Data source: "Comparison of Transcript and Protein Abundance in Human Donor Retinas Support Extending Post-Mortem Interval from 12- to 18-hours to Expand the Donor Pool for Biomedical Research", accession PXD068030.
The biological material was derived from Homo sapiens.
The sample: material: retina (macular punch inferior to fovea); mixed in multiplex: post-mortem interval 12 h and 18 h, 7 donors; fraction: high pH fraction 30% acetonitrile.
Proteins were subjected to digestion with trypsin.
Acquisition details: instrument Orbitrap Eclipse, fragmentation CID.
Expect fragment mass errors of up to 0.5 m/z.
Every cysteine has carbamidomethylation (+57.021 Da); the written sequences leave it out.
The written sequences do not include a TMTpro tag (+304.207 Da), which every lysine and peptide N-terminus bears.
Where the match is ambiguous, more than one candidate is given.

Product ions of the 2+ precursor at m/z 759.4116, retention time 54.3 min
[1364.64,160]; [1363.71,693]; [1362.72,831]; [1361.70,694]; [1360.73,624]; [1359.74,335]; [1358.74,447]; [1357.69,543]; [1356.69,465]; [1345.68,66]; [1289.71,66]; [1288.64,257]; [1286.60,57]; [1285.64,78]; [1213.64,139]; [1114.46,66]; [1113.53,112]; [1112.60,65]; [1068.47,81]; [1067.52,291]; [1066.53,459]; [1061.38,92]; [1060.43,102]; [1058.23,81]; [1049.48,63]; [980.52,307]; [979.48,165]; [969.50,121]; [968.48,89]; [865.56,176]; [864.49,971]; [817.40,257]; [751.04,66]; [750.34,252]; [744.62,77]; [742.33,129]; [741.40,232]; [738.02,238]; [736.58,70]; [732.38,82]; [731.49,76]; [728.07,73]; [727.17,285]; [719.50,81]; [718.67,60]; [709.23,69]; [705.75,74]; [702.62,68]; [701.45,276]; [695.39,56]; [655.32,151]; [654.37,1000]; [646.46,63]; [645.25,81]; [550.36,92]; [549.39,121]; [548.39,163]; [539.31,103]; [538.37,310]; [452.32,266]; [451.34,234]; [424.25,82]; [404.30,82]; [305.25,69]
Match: FSDYYSK (0.99)
Modified residues: only the fixed ones
Chemical formula: C59[13C]14H106N10[15N]4O20
Theoretical neutral mass: 1516.8059 Da
Precursor mass error: +1.8 ppm
Intensity explained: 39%
Backbone bonds with an ion: 6 of 6
Protein's organism: Homo sapiens
Residues the ladder does not order: none
Peak labels: 654.37 [b(3)] | 864.49 [y(4)] | 1066.53 [y(6)] | 538.37 [y(2)] | 980.52 [b(5)] | 1067.52 [b(6)] | 701.45 [y(3)] | 452.32 [b(1)] | 817.40 [b(4)] | 750.34 [parent-H2O++] | 451.34 [y(1)] | 865.56 [y(4) 13C] | 979.48 [y(5)] | 655.32 [b(3) 13C] | 539.31 [b(2)] | 424.25 [a(1)] | 1068.47 [b(6) 13C] | 702.62 [y(3) 13C]